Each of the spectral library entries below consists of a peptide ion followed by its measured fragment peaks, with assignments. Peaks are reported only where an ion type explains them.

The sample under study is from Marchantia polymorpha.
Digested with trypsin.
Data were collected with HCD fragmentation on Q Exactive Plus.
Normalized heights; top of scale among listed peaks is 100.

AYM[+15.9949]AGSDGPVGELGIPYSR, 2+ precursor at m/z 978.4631
102.055  5 [immonium E]
136.075  3 [immonium Y]
175.119  6 [y1]
191.085  2 [internal M[+15.9949]A-CO]
207.112  3 [a2]
219.079  5 [internal M[+15.9949]A]
235.107  6 [b2]
262.150  5 [y2]
318.144  2 [b3-CH4SO]
382.142  14 [b3]
425.216  2 [y3]
446.203  3 [b5-CH4SO]
453.177  3 [b4]
505.242  3 [y4-NH3]
510.201  2 [b5]
522.267  100 [y4]
533.235  2 [b6-CH4SO]
635.351  4 [y5]
648.258  2 [b7-CH4SO]
692.373  15 [y6]
751.273  2 [b8-H2O]
805.456  9 [y7]
946.459  2 [prec-CH4SO 2+]
947.387  2 [b10-H2O]
965.404  3 [b10]
991.520  19 [y9]
1187.639  9 [y11]
1200.559  2 [b13-CH4SO]
1244.661  19 [y12]
1321.572  2 [b14]
1359.690  8 [y13]
1416.653  2 [b15-H2O]
1434.649  2 [b15]
1446.720  6 [y14]
1503.740  11 [y15]
1574.783  11 [y16]
How sure: very high, 99%

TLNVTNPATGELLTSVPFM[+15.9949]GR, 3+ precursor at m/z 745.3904
102.055  8 [immonium E]
120.081  14 [immonium F]
175.118  7 [y1]
187.143  40 [a2]
197.127  5 [b2-H2O]
215.138  31 [b2]
232.139  5 [y2]
252.133  10 [internal PAT-H2O]
270.144  7 [internal PAT]
300.154  8 [internal GEL]
312.151  19 [y5 2+]
329.181  26 [b3]
385.206  18 [internal TSVP]
400.252  6 [a4]
428.253  12 [b4]
456.207  12 [internal PATGE]
511.286  5 [b5-H2O]
529.293  5 [b5]
559.298  58 [y5-CH4SO]
569.288  10 [internal PATGEL]
623.295  100 [y5]
625.329  11 [b6-H2O]
626.317  7 [b6-NH3]
643.337  13 [b6]
722.359  15 [y6]
809.396  27 [y7]
846.443  23 [y8-CH4SO]
910.443  34 [y8]
959.530  10 [y9-CH4SO]
1023.523  13 [y9]
1081.511  5 [b11-NH3]
1098.544  15 [b11]
1194.600  5 [b12-NH3]
1211.614  9 [b12]
How sure: very high, 99%

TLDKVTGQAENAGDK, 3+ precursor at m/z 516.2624
101.071  12 [immonium Q]
102.055  4 [immonium E]
129.102  24 [y1-H2O]
130.086  4 [y1-NH3]
147.112  9 [y1]
159.076  5 [internal TG]
173.128  2 [internal VT-CO]
186.087  4 [internal GQ]
187.144  100 [a2]
197.128  3 [b2-H2O]
200.103  2 [internal QA]
201.123  3 [internal VT]
215.139  20 [b2]
244.092  2 [internal EN]
244.129  17 [y2-H2O]
262.138  4 [y2]
319.160  10 [y3]
343.197  11 [internal DKV]
357.212  2 [internal LDK]
390.197  8 [y4]
407.687  5 [y8-H2O 2+]
422.234  4 [b8 2+]
444.242  3 [internal DKVT]
456.281  3 [internal LDKV]
487.213  3 [y5-NH3]
504.241  18 [y5]
539.315  4 [b5-H2O]
557.328  5 [b5]
609.308  7 [y12 2+]
615.269  4 [y6-H2O]
633.283  16 [y6]
658.307  5 [y13-NH3 2+]
666.822  22 [y13 2+]
704.319  27 [y7]
714.848  3 [y14-NH3 2+]
723.362  4 [y14 2+]
815.347  5 [y8-NH3]
832.375  2 [y8]
843.449  3 [b8]
872.370  5 [y9-NH3]
889.403  11 [y9]
973.414  5 [y10-NH3]
990.445  23 [y10]
1072.488  3 [y11-NH3]
1089.514  10 [y11]
How sure: very high, 99%

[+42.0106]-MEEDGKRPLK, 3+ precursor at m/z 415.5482
102.055  29 [immonium E]
104.053  85 [immonium M]
112.087  7 [immonium R-NH3]
129.102  76 [y1-H2O]
130.086  24 [y1-NH3]
146.063  100 [a1]
147.112  33 [y1]
174.058  35 [b1]
260.196  9 [y2]
349.737  34 [y6 2+]
357.248  8 [y3]
398.245  6 [y7-H2O 2+]
407.249  20 [y7 2+]
462.765  23 [y8-H2O 2+]
471.772  16 [y8 2+]
513.351  11 [y4]
527.287  81 [y9-H2O 2+]
536.292  66 [y9 2+]
698.464  15 [y6]
813.491  16 [y7]
How sure: very high, 99%